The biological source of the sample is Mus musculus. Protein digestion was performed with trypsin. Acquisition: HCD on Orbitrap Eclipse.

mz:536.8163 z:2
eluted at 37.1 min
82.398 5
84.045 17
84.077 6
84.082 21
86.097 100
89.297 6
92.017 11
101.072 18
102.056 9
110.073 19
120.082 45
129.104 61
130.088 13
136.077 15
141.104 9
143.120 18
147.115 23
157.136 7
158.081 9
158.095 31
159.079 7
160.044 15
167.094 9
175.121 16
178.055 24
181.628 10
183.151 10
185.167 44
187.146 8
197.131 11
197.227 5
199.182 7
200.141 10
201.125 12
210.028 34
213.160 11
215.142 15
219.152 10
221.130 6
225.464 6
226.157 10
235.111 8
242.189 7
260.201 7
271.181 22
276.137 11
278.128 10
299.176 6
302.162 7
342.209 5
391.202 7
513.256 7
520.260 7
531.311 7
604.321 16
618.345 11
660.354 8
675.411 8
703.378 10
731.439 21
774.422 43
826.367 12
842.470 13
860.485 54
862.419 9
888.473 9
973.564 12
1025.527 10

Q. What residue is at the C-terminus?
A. K (lysine).

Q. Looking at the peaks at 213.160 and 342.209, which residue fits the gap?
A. Between the peaks lies a gap of 129.049, matching glutamate (E), for which the residue mass is 129.043.

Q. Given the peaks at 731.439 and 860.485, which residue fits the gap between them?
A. That is a gap of 129.046, so it matches glutamate (E) (residue mass 129.043).

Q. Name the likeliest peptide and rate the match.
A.
1. VLELQTELK (high)

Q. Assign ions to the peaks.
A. 84.05 (E-H2O immonium), 84.08 (K-NH3 immonium), 86.10 (L/I immonium), 101.07 (Q immonium), 102.06 (E immonium), 129.10 (y(1)-H2O), 130.09 (y(1)-NH3), 147.12 (y(1)), 185.17 (a(2)), 213.16 (b(2)), 242.19 (y(2)-H2O), 260.20 (y(2)), 342.21 (b(3)), 618.35 (y(5)), 731.44 (y(6)), 842.47 (y(7)-H2O), 860.49 (y(7)), 973.56 (y(8))